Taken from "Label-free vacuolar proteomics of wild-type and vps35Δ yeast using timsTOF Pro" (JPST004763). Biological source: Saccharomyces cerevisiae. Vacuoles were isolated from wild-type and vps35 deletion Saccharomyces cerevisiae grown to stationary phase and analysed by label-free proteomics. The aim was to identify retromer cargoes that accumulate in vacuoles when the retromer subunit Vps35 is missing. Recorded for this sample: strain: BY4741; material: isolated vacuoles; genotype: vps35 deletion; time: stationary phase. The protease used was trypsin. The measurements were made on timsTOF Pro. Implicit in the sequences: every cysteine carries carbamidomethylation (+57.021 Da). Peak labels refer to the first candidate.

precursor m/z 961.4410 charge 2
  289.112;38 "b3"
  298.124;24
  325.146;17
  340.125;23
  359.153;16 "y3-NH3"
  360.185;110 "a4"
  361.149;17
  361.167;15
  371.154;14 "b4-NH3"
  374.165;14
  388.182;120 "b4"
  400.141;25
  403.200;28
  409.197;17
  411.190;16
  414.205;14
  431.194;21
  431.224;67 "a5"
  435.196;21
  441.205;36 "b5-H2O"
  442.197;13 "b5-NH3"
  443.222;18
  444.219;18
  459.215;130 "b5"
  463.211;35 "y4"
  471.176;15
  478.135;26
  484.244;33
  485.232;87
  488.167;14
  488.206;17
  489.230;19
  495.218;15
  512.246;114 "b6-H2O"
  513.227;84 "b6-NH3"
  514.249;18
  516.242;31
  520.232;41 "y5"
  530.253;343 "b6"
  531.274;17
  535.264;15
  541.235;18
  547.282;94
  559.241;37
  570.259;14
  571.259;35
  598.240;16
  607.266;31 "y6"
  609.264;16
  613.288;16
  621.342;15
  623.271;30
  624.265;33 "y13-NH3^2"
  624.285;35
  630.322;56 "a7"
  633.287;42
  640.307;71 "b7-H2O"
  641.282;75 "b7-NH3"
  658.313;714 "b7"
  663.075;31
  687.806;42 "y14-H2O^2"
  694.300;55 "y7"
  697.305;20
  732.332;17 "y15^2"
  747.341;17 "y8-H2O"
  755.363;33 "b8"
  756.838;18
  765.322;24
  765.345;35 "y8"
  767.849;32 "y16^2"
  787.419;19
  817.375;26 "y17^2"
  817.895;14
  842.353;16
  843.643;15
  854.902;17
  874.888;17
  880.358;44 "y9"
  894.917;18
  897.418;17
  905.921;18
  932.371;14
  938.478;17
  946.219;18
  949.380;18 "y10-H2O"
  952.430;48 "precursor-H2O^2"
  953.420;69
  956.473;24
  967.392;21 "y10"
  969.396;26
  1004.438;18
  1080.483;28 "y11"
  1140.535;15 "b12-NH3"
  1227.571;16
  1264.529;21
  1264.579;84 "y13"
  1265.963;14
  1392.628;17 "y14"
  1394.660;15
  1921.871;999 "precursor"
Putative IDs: {"SSNVAAQPSLSDASSGSNDK": 0.99}
Chemical formula: C75H124N24O35
Calculated mass: 1920.8661 Da
Mass error: +0.7 ppm
Matched intensity: 72%
Bond coverage: 14 of 19
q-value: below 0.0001
From protein: Guanine nucleotide-binding protein alpha-2 subunit (GPA2, P10823)
Residues: 103-122
Species: Saccharomyces cerevisiae
Order not shown by the fragments: S1-N3, S17-K20